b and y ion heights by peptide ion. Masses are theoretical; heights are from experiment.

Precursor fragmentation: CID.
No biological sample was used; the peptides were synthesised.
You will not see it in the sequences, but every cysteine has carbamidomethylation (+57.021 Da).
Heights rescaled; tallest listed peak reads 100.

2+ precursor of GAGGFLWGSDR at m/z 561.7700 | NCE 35
```text
175.119;4 y1+
186.087;1 b3+
243.109;4 b4+
290.146;4 y2+
367.185;2 y6++
377.178;10 y3+
390.177;27 b5+
434.199;82 y4+
469.230;4 y8++
497.741;30 y9++
503.261;53 b6+
533.259;38 y10++
620.279;100 y5+
689.341;45 b7+
733.363;65 y6+
746.362;8 b8+
833.394;2 b9+
880.431;13 y7+
937.453;5 y8+
948.421;5 b10+
994.474;8 y9+
```

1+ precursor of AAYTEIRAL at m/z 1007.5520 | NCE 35
```text
306.145;2 b3+
359.240;9 y3+
407.193;5 b4+
472.324;91 y4+
536.235;17 b5+
601.367;5 y5+
649.319;12 b6+
702.414;7 y6+
805.420;100 b7+
865.478;9 y7+
876.457;34 b8+
936.515;3 y8+
```

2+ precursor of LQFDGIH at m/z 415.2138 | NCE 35
```text
156.077;3 y1+
242.150;43 b2+
326.182;4 y3+
358.672;7 y6++
389.218;4 b3+
441.209;7 y4+
504.245;1 b4+
588.278;100 y5+
674.351;1 b6+
716.336;3 y6+
```

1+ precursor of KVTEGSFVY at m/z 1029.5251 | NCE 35
```text
329.218;1 b3+
458.261;6 b4+
515.250;3 y4+
602.314;7 b6+
701.314;3 y6+
749.383;27 b7+
802.362;7 y7+
848.451;100 b8+
901.430;1 y8+
```

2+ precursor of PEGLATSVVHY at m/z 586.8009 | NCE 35
```text
182.081;8 y1+
227.103;8 b2+
284.124;3 b3+
302.658;3 y5++
319.140;28 y2+
353.182;4 y6++
388.701;3 y7++
397.208;5 b4+
418.208;15 y3+
468.245;6 b5+
473.753;4 y9++
496.264;100 b10++
517.277;14 y4+
538.275;1 y10++
569.293;53 b6+
604.309;36 y5+
656.325;4 b7+
705.357;2 y6+
755.393;7 b8+
854.462;19 b9+
991.521;9 b10+
```

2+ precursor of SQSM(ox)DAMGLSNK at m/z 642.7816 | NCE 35
```text
216.098;22 b2+
261.156;7 y2+
303.130;7 b3+
348.188;47 y3+
450.165;9 b4+
461.272;9 y4+
518.293;53 y5+
535.236;20 y10++
565.192;7 b5+
599.266;11 y11++
636.229;4 b6+
649.334;18 y6+
720.371;20 y7+
767.270;20 b7+
824.291;4 b8+
835.398;24 y8+
937.375;29 b9+
982.433;16 y9+
1024.407;7 b10+
1069.465;100 y10+
1138.450;4 b11+
```

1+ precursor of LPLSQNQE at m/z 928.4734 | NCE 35
```text
324.228;6 b3+
390.162;26 y3+
411.260;5 b4+
518.221;17 y4+
539.319;75 b5+
605.253;61 y5+
653.362;71 b6+
718.337;13 y6+
781.420;96 b7+
815.389;100 y7+
```

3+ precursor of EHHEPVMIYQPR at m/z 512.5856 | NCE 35
```text
175.119;4 y1+
202.587;2 b3++
267.109;2 b2+
272.172;19 y2+
282.150;11 y4++
315.635;4 b5++
338.692;16 y5++
365.169;35 b6++
400.230;25 y3+
404.168;35 b3+
430.690;50 b7++
453.747;4 y7++
487.232;92 b8++
502.273;12 y8++
533.210;6 b4+
563.294;100 y4+
566.795;9 y9++
568.763;22 b9++
632.793;17 b10++
635.324;3 y10++
676.378;56 y5+
681.319;5 b11++
703.854;8 y11++
729.331;21 b6+
807.418;37 y6+
860.372;12 b7+
906.487;2 y7+
973.456;3 b8+
```

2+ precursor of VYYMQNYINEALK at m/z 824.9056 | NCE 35
```text
260.197;2 y2+
263.139;9 b2+
331.234;8 y3+
426.202;26 b3+
460.277;7 y4+
482.759;2 y8++
546.788;5 y9++
557.243;11 b4+
574.320;46 y5+
612.308;6 y10++
685.301;35 b5+
687.404;52 y6+
693.840;100 y11++
775.371;16 y12++
799.344;14 b6+
850.467;38 y7+
962.408;15 b7+
964.510;61 y8+
1075.492;27 b8+
1092.568;59 y9+
1189.535;5 b9+
1223.609;42 y10+
1318.577;11 b10+
1386.672;26 y11+
1389.614;7 b11+
1502.698;15 b12+
```

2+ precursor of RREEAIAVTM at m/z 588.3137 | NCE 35
```text
251.106;19 y2+
313.210;27 b2+
321.670;10 b5++
350.174;4 y3+
378.212;27 b6++
413.730;91 b7++
421.212;3 y4+
442.252;8 b3+
463.264;100 b8++
510.263;2 y9++
513.788;56 b9++
534.296;2 y5+
571.295;38 b4+
605.333;2 y6+
642.332;4 b5+
734.375;1 y7+
755.416;6 b6+
826.453;8 b7+
863.418;2 y8+
925.521;8 b8+
1019.519;2 y9+
```

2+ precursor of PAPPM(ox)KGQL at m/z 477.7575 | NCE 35
```text
169.097;3 b2+
393.713;100 y7++
412.210;5 b8++
429.231;2 y8++
689.365;2 y6+
786.418;12 y7+
```

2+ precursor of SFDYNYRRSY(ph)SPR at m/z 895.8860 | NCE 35
```text
272.172;2 y2+
513.198;3 b4+
582.769;4 y8++
602.233;3 y4+
639.791;2 y9++
689.265;7 y5+
716.788;2 b10++
721.322;100 y10++
760.304;4 b11++
778.836;7 y11++
790.304;1 b6+
808.830;8 b12++
845.367;6 y6+
852.370;5 y12++
946.405;4 b7+
1102.506;4 b8+
1432.568;1 b10+
1519.600;3 b11+
1616.653;1 b12+
```